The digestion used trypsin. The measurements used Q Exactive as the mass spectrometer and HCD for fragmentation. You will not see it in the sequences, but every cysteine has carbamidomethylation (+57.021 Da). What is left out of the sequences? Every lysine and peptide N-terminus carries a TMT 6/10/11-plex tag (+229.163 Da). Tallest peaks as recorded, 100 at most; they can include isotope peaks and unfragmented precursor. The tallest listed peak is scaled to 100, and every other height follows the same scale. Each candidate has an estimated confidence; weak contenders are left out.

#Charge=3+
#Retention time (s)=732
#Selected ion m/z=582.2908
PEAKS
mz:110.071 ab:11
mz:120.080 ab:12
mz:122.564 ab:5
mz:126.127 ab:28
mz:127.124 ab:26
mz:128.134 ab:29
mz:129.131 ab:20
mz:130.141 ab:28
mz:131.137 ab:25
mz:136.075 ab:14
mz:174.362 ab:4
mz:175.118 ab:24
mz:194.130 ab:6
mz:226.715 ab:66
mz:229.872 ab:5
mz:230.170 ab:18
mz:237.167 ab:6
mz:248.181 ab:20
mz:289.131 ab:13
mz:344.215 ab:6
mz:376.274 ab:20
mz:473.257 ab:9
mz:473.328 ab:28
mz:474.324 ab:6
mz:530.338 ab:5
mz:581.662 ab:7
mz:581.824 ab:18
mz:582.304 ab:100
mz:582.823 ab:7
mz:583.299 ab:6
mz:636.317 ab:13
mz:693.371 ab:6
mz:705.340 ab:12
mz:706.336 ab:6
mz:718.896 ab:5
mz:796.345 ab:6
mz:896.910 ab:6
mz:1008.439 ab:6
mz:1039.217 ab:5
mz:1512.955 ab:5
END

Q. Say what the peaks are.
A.
- 128.134: reporter
- 473.328: y2
- 126.127: reporter
- 130.141: reporter
- 127.124: reporter
- 131.137: reporter
- 376.274: y1
- 129.131: reporter
- 230.170: intact tag
- 136.075: immonium Y
- 636.317: b3
- 473.257: b2
- 796.345: b4
- 237.167: y2^2+
- 1008.439: b6-CH4SO
- 474.324: y2 iso1
- 344.215: b1

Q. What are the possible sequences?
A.
#1 NEYCM[Oxidation]EVTPK (confident, 99%)

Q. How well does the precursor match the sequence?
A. The calculated m/z is 582.2932, so the error is -4.1 ppm.

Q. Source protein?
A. UTP--glucose-1-phosphate uridylyltransferase 1 (UGP1, P57751), residues 242 to 251; the same sequence is also encoded elsewhere (other genes: 4).

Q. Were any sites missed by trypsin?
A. None present.